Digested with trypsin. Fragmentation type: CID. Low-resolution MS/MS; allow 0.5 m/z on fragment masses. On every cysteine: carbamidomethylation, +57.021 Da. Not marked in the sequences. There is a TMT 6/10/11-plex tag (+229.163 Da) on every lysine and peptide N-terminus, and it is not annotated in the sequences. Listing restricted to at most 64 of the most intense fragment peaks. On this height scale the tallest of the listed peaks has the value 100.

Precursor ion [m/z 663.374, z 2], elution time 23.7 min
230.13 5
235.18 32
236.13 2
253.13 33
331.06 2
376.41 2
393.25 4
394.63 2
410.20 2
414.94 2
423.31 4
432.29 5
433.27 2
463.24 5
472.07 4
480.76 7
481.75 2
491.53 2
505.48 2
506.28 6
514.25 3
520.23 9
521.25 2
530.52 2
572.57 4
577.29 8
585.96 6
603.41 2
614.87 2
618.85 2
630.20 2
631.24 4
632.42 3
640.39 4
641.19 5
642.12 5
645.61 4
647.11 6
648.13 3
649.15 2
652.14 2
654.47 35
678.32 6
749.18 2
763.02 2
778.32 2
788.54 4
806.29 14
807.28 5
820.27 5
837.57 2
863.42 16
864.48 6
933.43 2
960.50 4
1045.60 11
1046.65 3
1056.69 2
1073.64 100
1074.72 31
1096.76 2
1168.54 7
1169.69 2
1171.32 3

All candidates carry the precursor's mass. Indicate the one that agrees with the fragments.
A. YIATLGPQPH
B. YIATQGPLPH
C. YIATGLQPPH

B.

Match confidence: 0.99
Labelled peaks:
253.13	y2 +PH
463.24	y4 +PL
520.23	y5 +G
393.25	b1 +Y
506.28	b2 +I
577.29	b3 +A
678.32	b4 +T
806.29	b5 +Q
863.42	b6 +G
960.50	b7 +P
1073.64	b8 +L
235.18	y2-H2O
631.24	y6-NH3
788.54	b5-H2O
1045.60	a8
654.47	precursor-H2O++
521.25	y5 13C
807.28	b5 13C
864.48	b6 13C
1074.72	b8 13C